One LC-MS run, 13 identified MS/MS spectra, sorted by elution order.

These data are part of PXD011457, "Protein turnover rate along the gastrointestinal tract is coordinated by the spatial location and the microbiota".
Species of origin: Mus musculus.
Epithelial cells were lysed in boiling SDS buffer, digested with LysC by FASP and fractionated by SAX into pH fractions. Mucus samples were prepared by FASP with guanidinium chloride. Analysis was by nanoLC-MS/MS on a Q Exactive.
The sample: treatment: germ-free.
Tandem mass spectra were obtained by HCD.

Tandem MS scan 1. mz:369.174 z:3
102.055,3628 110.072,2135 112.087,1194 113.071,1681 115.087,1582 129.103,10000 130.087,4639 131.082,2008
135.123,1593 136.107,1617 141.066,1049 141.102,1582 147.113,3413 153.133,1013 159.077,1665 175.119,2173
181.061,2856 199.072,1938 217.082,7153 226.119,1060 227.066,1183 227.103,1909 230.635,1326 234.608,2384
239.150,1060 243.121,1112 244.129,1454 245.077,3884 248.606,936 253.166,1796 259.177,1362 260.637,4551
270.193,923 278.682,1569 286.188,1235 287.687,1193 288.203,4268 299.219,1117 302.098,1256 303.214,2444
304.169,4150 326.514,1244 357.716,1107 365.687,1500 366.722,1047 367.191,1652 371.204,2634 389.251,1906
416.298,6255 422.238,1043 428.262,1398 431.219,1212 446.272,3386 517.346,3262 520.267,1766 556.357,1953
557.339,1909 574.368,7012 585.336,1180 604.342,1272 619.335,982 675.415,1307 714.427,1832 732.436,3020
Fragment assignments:
- 102.055: E immonium
- 112.087: R-NH3 immonium
- 129.103: y1-H2O+
- 130.087: y1-NH3+
- 147.113: y1+
- 227.066: b2-NH3+
- 260.637: y4++
- 365.687: y6-H2O++
- 520.267: y4+
- 619.335: y5+
Best match: NENEVGRC(cam)K (prob. 90%)
Matched intensity: 23%

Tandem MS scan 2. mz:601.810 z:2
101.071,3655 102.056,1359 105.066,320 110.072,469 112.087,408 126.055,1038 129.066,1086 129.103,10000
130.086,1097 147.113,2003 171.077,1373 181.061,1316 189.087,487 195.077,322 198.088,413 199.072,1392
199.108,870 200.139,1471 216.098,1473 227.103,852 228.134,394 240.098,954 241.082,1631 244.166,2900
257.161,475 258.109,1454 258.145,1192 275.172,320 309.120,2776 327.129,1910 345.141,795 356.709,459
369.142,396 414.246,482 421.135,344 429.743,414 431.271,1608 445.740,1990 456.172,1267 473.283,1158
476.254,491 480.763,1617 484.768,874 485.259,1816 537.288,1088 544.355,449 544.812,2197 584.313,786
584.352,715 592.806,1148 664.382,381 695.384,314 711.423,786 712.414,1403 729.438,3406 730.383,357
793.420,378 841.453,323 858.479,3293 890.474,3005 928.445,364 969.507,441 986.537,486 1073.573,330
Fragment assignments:
- 101.071: Q immonium
- 102.056: a1+
- 112.087: R-NH3 immonium
- 129.103: y1-H2O+
- 130.086: y1-NH3+
- 147.113: y1+
- 189.087: a2+
- 199.072: b2-H2O+
- 257.161: y2-H2O+
- 258.145: y2-NH3+
- 275.172: y2+
- 327.129: b3-H2O+
- 345.141: b3+
- 356.709: y6-NH3++
- 414.246: y3-NH3+
- 429.743: y7++
- 431.271: y3+
- 456.172: b4-H2O+
- 484.768: y8-H2O++
- 485.259: y8-NH3++
- 537.288: y9++
- 544.355: y4+
- 584.352: y5-NH3+
- 592.806: prec-H2O++
- 712.414: y6-NH3+
- 729.438: y6+
- 841.453: y7-NH3+
- 858.479: y7+
- 928.445: b8+
- 969.507: y8-NH3+
- 986.537: y8+
- 1073.573: y9+
Best match: ESQEQGLRQK (prob. 99%)
Matched intensity: 56%

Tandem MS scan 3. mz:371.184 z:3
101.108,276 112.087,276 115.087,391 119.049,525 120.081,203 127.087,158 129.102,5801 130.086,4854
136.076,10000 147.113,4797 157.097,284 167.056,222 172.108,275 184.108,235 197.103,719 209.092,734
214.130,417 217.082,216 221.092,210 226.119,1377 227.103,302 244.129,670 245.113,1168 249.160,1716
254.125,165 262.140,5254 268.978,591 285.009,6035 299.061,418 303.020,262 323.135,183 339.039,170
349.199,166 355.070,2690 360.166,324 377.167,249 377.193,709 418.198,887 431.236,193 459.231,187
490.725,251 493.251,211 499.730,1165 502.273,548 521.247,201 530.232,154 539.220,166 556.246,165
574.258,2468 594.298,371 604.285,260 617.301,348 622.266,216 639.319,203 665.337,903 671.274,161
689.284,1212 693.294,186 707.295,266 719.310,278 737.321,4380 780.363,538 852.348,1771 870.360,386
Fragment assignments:
- 101.108: K immonium
- 112.087: R-NH3 immonium
- 129.102: y1-H2O+
- 130.086: y1-NH3+
- 136.076: Y immonium
- 147.113: y1+
- 214.130: internal GR
- 217.082: internal TD
- 221.092: internal YG
- 244.129: y2-H2O+
- 245.113: y2-NH3+
- 249.160: a2+
- 262.140: y2+
- 377.167: y3+
- 377.193: internal YGR
- 418.198: y8++
- 490.725: y9-H2O++
- 499.730: y9++
- 617.301: b6-NH3+
- 622.266: y6+
Best match: LYGRGSTDDK (prob. 99%)
Matched intensity: 56%

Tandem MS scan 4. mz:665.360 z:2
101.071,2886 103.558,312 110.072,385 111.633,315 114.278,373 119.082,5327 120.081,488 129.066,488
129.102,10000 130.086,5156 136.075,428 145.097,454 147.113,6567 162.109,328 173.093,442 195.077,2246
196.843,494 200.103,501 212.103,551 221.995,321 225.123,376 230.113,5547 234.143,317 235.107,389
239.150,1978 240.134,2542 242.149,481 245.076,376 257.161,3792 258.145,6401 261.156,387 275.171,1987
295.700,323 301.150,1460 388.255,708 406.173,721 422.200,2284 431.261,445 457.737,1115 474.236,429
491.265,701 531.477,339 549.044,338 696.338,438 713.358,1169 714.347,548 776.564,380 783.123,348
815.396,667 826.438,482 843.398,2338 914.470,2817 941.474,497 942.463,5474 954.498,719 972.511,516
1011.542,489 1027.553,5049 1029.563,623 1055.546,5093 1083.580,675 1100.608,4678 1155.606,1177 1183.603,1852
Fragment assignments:
- 101.071: Q immonium
- 129.102: y1-H2O+
- 130.086: y1-NH3+
- 147.113: y1+
- 200.103: internal QA
- 212.103: b2-H2O+
- 230.113: b2+
- 242.149: internal IQ
- 257.161: y2-H2O+
- 258.145: y2-NH3+
- 275.171: y2+
- 301.150: b3+
- 388.255: y3+
- 422.200: b7++
- 696.338: b6-H2O+
- 714.347: b6+
- 815.396: a7+
- 843.398: b7+
- 914.470: a8+
- 942.463: b8+
- 1027.553: a9+
- 1029.563: y8+
- 1055.546: b9+
- 1083.580: y9-NH3+
- 1100.608: y9+
- 1155.606: a10+
- 1183.603: b10+
Best match: TQAQEREVIQK (prob. 98%)
Matched intensity: 74%

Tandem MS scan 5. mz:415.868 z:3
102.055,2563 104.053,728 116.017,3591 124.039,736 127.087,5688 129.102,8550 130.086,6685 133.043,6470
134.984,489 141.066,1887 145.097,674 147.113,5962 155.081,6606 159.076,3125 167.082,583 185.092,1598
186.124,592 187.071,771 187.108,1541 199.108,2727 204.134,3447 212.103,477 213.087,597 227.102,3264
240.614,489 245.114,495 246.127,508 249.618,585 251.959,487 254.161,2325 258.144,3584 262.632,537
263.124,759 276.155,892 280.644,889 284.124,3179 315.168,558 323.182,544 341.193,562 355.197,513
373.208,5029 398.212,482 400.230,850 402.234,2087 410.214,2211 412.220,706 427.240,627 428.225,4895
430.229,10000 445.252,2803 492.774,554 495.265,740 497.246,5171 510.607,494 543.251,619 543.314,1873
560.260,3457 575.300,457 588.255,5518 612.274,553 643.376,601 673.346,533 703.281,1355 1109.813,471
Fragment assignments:
- 102.055: E immonium
- 129.102: y1-H2O+
- 130.086: y1-NH3+
- 133.043: C(cam) immonium
- 147.113: y1+
- 185.092: a2+
- 187.108: y3++
- 213.087: b2+
- 258.144: y2-H2O+
- 263.124: b5-H2O++
- 276.155: y2+
- 284.124: internal GPE
- 341.193: a3+
- 355.197: y3-H2O+
- 373.208: y3+
- 412.220: y4-H2O+
- 428.225: internal PRSS
- 430.229: y4+
- 543.251: b5+
- 543.314: y5+
- 588.255: internal PRSSC(cam)
- 703.281: b6+
Best match: DPRSSC(cam)LGPEK (prob. 99%)
Matched intensity: 53%

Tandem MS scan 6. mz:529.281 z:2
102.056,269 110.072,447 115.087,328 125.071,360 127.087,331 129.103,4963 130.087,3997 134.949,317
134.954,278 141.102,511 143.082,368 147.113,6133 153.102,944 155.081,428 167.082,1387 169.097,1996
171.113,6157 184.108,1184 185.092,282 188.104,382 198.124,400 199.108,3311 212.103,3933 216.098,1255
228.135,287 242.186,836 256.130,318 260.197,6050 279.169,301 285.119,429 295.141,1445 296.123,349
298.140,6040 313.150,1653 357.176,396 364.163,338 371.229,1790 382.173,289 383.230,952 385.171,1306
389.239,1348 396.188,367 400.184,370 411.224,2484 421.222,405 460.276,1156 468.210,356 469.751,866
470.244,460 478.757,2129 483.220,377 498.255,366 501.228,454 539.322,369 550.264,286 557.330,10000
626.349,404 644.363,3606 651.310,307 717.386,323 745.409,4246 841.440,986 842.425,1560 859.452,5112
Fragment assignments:
- 102.056: E immonium
- 129.103: y1-H2O+
- 130.087: y1-NH3+
- 141.102: internal PA-CO
- 147.113: y1+
- 167.082: internal SP-H2O
- 169.097: internal PA
- 171.113: a2+
- 184.108: internal PN-CO
- 185.092: internal SP
- 188.104: internal NT-CO
- 199.108: b2+
- 212.103: internal PN
- 216.098: internal NT
- 242.186: y2-H2O+
- 256.130: internal SPA
- 260.197: y2+
- 279.169: y5++
- 295.141: b3-H2O+
- 296.123: b3-NH3+
- 298.140: internal PAE
- 313.150: b3+
- 357.176: internal TSPA
- 371.229: y3-H2O+
- 385.171: internal SPAE
- 389.239: y3+
- 396.188: b4-H2O+
- 400.184: internal PNTS
- 411.224: internal PAEL
- 421.222: y8-H2O++
- 460.276: y4+
- 469.751: y9-H2O++
- 470.244: y9-NH3++
- 478.757: y9++
- 483.220: b5-H2O+
- 501.228: b5+
- 539.322: y5-H2O+
- 557.330: y5+
- 626.349: y6-H2O+
- 644.363: y6+
- 651.310: b7-H2O+
- 745.409: y7+
- 841.440: y8-H2O+
- 842.425: y8-NH3+
- 859.452: y8+
Best match: TPNTSPAELK (prob. 99%)
Matched intensity: 92%

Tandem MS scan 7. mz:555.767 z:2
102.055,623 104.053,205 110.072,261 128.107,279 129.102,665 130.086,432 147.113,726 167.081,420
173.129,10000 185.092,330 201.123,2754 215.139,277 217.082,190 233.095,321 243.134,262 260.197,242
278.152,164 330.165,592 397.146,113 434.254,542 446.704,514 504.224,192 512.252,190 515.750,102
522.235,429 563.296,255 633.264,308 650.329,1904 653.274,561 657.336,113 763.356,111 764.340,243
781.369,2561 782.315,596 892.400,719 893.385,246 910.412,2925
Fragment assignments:
- 102.055: E immonium
- 104.053: M immonium
- 129.102: y1-H2O+
- 130.086: y1-NH3+
- 147.113: y1+
- 173.129: a2+
- 201.123: b2+
- 215.139: internal LE-CO
- 217.082: internal SE
- 243.134: internal LE
- 278.152: y2+
- 330.165: b3+
- 434.254: y3+
- 446.704: y7-H2O++
- 504.224: internal MSER
- 512.252: y8++
- 563.296: y4+
- 650.329: y5+
- 763.356: y6-H2O+
- 764.340: y6-NH3+
- 781.369: y6+
- 892.400: y7-H2O+
- 893.385: y7-NH3+
- 910.412: y7+
Best match: SLEMSERMK (prob. 99%)
Matched intensity: 87%

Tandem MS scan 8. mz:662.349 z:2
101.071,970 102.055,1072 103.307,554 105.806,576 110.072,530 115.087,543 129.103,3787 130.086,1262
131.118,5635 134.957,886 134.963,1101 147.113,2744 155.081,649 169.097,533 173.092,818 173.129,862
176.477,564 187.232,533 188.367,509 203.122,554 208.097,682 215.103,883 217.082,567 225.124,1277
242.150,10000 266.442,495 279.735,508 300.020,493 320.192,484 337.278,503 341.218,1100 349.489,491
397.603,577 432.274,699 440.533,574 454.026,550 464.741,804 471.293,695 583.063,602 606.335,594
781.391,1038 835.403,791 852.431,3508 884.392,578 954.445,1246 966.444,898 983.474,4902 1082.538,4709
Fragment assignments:
- 101.071: Q immonium
- 129.103: y1-H2O+
- 130.086: y1-NH3+
- 147.113: y1+
- 225.124: b2-NH3+
- 242.150: b2+
- 341.218: b3+
- 781.391: y6+
- 835.403: y7-NH3+
- 852.431: y7+
- 966.444: y8-NH3+
- 983.474: y8+
- 1082.538: y9+
Best match: LQVMANSRNYK (prob. 99%)
Matched intensity: 57%

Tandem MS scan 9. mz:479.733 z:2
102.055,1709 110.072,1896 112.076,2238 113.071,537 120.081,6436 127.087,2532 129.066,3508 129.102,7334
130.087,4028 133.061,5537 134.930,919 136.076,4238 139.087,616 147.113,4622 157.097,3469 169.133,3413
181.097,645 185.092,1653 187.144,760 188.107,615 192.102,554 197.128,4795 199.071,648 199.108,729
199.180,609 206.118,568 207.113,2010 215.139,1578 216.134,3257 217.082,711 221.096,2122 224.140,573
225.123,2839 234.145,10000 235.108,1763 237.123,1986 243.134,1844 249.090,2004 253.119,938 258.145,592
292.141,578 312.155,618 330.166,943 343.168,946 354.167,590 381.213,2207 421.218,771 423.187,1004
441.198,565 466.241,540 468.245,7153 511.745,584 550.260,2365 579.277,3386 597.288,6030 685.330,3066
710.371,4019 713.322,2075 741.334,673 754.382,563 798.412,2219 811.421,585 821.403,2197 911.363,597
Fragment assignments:
- 102.055: E immonium
- 120.081: F immonium
- 129.102: y1-H2O+
- 130.087: y1-NH3+
- 147.113: y1+
- 185.092: b2-CH4SO+
- 216.134: y2-H2O+
- 221.096: a2+
- 234.145: y2+
- 249.090: b2+
- 312.155: internal LES-H2O
- 330.166: internal LES
- 381.213: y3+
- 468.245: y4+
- 579.277: y5-H2O+
- 597.288: y5+
- 710.371: y6+
- 811.421: y7+
Best match: M(ox)TLESFSK (prob. 99%)
Matched intensity: 48%

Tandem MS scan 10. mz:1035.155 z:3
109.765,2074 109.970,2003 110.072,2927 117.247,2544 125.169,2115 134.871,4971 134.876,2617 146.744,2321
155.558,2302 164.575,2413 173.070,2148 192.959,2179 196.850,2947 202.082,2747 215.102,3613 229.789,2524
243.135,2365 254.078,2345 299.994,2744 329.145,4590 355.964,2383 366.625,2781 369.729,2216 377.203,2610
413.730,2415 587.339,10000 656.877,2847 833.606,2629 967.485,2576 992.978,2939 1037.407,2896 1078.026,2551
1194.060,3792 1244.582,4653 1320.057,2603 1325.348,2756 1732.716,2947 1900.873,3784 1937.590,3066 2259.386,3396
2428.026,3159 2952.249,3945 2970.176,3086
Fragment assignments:
- 110.072: H immonium
- 215.102: b2+
- 329.145: b3+
- 377.203: y3+
- 587.339: y5+
- 967.485: y8+
- 1194.060: y21++
- 1244.582: y22++
Best match: VDNSSLTGESEPQARSTEFTHENPLETK (prob. 90%)
Matched intensity: 27%

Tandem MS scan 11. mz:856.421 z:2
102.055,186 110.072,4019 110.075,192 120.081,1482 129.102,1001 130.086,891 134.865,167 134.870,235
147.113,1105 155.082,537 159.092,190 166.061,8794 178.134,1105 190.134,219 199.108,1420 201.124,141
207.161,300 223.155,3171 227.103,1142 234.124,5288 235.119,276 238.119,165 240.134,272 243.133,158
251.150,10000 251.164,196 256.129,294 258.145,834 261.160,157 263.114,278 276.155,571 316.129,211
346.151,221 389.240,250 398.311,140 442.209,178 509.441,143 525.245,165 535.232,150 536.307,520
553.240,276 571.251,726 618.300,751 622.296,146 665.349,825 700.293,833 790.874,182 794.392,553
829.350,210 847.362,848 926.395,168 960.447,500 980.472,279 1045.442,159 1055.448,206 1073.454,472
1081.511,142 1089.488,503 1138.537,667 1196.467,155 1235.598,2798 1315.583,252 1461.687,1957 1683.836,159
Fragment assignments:
- 102.055: E immonium
- 110.072: H immonium
- 120.081: F immonium
- 129.102: y1-H2O+
- 130.086: y1-NH3+
- 147.113: y1+
- 155.082: internal PG
- 159.092: W immonium
- 199.108: internal PE-CO
- 223.155: a2+
- 227.103: internal PE
- 235.119: internal HP
- 238.119: internal PGT-H2O
- 243.133: internal LE
- 251.150: b2+
- 256.129: internal PGT
- 258.145: y2-H2O+
- 261.160: internal FL
- 276.155: y2+
- 316.129: internal WE
- 389.240: y3+
- 442.209: internal PGTW
- 536.307: y4+
- 571.251: internal PGTWE
- 618.300: y10++
- 665.349: y5+
- 700.293: internal PGTWEE
- 790.874: y13-H2O++
- 794.392: y6+
- 980.472: y7+
- 1081.511: y8+
- 1138.537: y9+
- 1235.598: y10+
- 1461.687: y12+
Best match: IHPEPGTWEEFLEK (prob. 99%)
Matched intensity: 64%

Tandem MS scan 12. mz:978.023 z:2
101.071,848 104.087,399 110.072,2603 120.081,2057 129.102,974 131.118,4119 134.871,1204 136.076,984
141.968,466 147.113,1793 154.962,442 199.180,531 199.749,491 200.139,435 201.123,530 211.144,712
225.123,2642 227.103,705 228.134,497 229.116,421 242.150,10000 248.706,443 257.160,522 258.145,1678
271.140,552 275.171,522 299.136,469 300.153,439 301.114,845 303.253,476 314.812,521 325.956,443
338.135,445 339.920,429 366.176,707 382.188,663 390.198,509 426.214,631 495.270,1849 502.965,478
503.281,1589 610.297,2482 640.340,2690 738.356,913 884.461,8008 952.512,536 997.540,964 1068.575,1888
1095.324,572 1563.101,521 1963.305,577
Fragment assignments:
- 101.071: Q immonium
- 110.072: H immonium
- 120.081: F immonium
- 129.102: y1-H2O+
- 147.113: y1+
- 200.139: internal QV-CO
- 201.123: internal LD-CO
- 211.144: internal LP
- 225.123: b2-NH3+
- 228.134: internal QV
- 229.116: internal LD
- 242.150: b2+
- 257.160: y2-H2O+
- 258.145: y2-NH3+
- 271.140: internal VNG
- 275.171: y2+
- 301.114: internal NGE
- 366.176: internal HLD
- 382.188: internal PFH
- 390.198: y3+
- 495.270: internal LPFH
- 503.281: y4+
- 610.297: internal PFHLD
- 640.340: y5+
- 738.356: internal PFHLDQ
- 884.461: y7+
- 997.540: y8+
- 1068.575: y9+
Best match: LQVNGEFVALPFHLDQK (prob. 99%)
Matched intensity: 75%

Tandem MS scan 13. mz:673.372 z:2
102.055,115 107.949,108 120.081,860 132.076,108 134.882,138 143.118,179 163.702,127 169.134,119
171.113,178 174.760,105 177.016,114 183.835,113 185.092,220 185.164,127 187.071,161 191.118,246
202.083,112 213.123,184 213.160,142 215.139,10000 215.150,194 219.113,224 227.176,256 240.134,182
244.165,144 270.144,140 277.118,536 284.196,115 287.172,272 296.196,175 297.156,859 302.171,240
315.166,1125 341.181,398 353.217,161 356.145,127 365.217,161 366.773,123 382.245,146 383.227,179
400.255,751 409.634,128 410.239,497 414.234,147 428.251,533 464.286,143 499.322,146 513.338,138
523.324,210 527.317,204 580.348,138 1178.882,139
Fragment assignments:
- 102.055: E immonium
- 120.081: F immonium
- 143.118: a2+
- 171.113: b2+
- 185.092: internal SP
- 185.164: internal IV-CO
- 187.071: internal EG
- 191.118: internal AF-CO
- 202.083: internal GGS
- 213.160: internal IV
- 215.139: y2+
- 219.113: internal AF
- 227.176: internal LI
- 277.118: internal FE
- 284.196: internal IVA
- 287.172: a4+
- 297.156: b4-H2O+
- 302.171: y3+
- 315.166: b4+
- 341.181: y4-H2O+
- 400.255: a5+
- 410.239: b5-H2O+
- 428.251: b5+
- 523.324: b6-H2O+
Best match: LGGSLIVAFEGSPV (prob. 90%)
Matched intensity: 82%